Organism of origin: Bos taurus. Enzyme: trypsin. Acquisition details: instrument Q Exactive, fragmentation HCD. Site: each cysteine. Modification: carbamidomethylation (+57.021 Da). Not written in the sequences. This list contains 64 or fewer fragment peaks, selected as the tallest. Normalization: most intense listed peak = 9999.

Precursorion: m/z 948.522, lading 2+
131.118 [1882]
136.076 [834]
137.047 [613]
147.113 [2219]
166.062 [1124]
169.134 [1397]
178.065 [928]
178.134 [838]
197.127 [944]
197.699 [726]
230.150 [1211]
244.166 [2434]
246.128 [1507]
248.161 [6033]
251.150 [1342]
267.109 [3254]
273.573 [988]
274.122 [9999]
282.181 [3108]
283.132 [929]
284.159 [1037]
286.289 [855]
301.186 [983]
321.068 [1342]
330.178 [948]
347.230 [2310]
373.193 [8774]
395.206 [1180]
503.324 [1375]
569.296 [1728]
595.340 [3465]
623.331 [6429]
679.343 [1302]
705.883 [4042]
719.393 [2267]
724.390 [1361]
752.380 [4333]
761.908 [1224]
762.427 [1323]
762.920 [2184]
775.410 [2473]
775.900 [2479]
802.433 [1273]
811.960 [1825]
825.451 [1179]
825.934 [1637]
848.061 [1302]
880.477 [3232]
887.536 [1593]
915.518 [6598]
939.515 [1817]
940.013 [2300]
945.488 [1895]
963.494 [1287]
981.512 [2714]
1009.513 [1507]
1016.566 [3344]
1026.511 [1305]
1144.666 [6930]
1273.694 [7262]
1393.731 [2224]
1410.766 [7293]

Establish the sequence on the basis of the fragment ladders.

The neutral mass calculated from the precursor m/z 948.522 and charge 2+ is 1895.029 Da.

The y series goes from the C-terminus, and its starting value is water plus a proton (19.018):
y1 147.113: +128.095 = K
y2 248.161: +101.048 = T
y3 347.230: +99.069 = V
y 503.324: +156.094 = a gap that fits R, or G + V (order open)
y 719.393: +216.069 = a gap that fits D + T, or E + S (order open)
y 915.518: +196.125 = a gap that fits P + V (order open)
y 1016.566: +101.048 = T
y 1144.666: +128.100 = K
y 1273.694: +129.028 = E
y 1410.766: +137.072 = H
Last y -> MH+ (whole peptide): 485.27 = a gap of unknown composition

b ions: N-terminus first, starting mass one proton (1.007):
b2 274.122: +273.115 = a gap that fits C(+57.02) + L/I, or S + W (order open)
b3 373.193: +99.071 = V
b5 623.331: +250.138 = a gap that fits H + L/I (order open)
b6 752.380: +129.049 = E
b7 880.477: +128.097 = K
b8 981.512: +101.035 = T

Joining the ladders at b 373.193 and y 1410.766: 113.09 = L/I

Reading, N- to C-terminus: [gap 273.115]VLHEKT[gap 196.125][gap 216.069][gap 156.094]VTK (unresolved stretches are given as masses). Leu and Ile weigh the same, so both are written L.

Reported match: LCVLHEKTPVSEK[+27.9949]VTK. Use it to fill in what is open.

273.115 Da is LC[+57.0215], whose residues add up to 273.115.
196.125 Da is PV, whose residues add up to 196.121.
216.069 Da is SE, whose residues add up to 216.075.
156.094 Da is K[+27.9949], whose residues add up to 156.090.
Total: 1895.019 Da calculated, 1895.029 Da from the precursor.

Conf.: fairly high
Fragment matches: 147.11 is y(1), 169.13 is internal-PV-CO, 197.13 is internal-PV, 230.15 is y(2)-H2O, 246.13 is a(2), 248.16 is y(2), 251.15 is internal-LH, 267.11 is internal-HE, 274.12 is b(2), 284.16 is internal-PVS, 347.23 is y(3), 373.19 is b(3), 395.21 is internal-HEK, 503.32 is y(4), 569.30 is internal-PVSEK[+27.9949], 595.34 is a(5), 623.33 is b(5), 705.88 is y(12)^2+, 719.39 is y(6), 752.38 is b(6), 762.43 is y(13)^2+, 775.41 is b(13)^2+, 811.96 is y(14)^2+, 880.48 is b(7), 915.52 is y(8), 939.52 is precursor-H2O^2+, 940.01 is precursor-NH3^2+, 963.49 is b(8)-H2O, 981.51 is b(8), 1016.57 is y(9), 1144.67 is y(10), 1273.69 is y(11), 1393.73 is b(12), 1410.77 is y(12)